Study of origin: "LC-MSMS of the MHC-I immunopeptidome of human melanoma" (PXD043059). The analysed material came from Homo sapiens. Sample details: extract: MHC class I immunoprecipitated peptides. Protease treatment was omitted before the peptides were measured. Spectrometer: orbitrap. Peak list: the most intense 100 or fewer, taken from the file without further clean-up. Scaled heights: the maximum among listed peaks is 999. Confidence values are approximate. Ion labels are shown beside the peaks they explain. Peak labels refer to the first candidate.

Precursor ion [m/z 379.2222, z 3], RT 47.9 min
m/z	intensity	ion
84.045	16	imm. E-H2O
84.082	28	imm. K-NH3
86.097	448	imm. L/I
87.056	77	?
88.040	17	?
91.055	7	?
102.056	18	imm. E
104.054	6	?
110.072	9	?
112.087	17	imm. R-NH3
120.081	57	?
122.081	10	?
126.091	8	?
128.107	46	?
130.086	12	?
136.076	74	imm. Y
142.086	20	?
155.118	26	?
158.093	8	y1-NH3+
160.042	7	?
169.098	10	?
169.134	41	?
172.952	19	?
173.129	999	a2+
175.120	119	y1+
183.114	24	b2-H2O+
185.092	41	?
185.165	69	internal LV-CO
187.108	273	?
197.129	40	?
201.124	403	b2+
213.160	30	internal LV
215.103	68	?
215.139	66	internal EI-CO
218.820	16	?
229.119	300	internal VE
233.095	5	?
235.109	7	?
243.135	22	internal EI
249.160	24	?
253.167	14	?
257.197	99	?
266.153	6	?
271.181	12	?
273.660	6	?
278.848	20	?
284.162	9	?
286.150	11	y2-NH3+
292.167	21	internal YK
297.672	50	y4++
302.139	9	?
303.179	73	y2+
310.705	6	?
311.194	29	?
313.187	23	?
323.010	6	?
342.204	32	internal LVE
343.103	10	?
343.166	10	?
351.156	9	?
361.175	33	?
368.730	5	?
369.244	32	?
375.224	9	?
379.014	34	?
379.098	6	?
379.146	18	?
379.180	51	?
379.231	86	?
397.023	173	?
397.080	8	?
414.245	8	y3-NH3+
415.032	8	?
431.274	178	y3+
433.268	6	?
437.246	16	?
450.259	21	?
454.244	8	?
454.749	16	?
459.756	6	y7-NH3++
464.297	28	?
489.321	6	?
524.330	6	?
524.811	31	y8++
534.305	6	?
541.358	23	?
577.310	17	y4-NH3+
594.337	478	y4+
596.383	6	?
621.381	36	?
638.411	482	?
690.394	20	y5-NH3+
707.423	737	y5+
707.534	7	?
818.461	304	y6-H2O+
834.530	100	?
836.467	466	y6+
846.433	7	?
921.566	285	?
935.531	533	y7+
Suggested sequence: SLVEIYKQR
Reliability: high
Mods: none
Elemental formula: C51H86N14O15
Theoretical neutral mass: 1134.6397 Da
Precursor mass error: +4.4 ppm
Explained intensity: 68%
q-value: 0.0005
Protein: Transformation/transcription domain-associated protein (TRRAP, Q9Y4A5)
Residues: 3592-3600
Taxon: Homo sapiens
Observed mass: 1134.645 Da